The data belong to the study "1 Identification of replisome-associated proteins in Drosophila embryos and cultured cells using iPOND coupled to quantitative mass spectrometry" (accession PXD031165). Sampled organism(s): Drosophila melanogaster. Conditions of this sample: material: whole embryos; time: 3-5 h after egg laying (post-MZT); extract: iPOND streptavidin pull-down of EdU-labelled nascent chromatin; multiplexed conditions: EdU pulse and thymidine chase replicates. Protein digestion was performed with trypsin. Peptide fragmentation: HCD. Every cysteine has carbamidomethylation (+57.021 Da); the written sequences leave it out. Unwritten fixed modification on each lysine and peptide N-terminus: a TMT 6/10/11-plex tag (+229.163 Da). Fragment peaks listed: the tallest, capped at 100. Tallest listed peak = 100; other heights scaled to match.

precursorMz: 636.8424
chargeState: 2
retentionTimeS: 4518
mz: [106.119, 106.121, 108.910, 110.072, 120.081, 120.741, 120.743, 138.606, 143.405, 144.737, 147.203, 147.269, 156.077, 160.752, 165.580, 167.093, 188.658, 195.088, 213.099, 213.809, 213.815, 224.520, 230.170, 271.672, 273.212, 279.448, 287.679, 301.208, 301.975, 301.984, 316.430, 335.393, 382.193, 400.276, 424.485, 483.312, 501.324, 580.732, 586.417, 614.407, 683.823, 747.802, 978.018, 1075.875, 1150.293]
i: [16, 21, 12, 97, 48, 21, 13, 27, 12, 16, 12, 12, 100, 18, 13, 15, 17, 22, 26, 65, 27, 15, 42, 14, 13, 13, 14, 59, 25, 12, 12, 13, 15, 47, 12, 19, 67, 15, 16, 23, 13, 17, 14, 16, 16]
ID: AVTIFSPDGH - 99%
Modified residues: only the fixed ones
Molecular formula: C55[13C]4H90N13[15N]O17
Calculated mass: 1271.6713 Da
Mass error: -0.8 ppm
Bond coverage: 6 of 9
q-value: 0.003
Protein match: Proteasome subunit alpha type-7-1 (Prosalpha4, P22769)
Neutral mass: 1271.670 Da
Cleavage: one end was not made by the enzyme
Order taken from the database: F5-D8
Fragment matches:
156.077	y_1
213.099	y_2
301.208	b_1
400.276	b_2
501.324	b_3
614.407	b_4
195.088	y_2-H2O
483.312	b_3-H2O
273.212	a_1
586.417	a_4
110.072	H immonium
120.081	F immonium
230.170	whole tag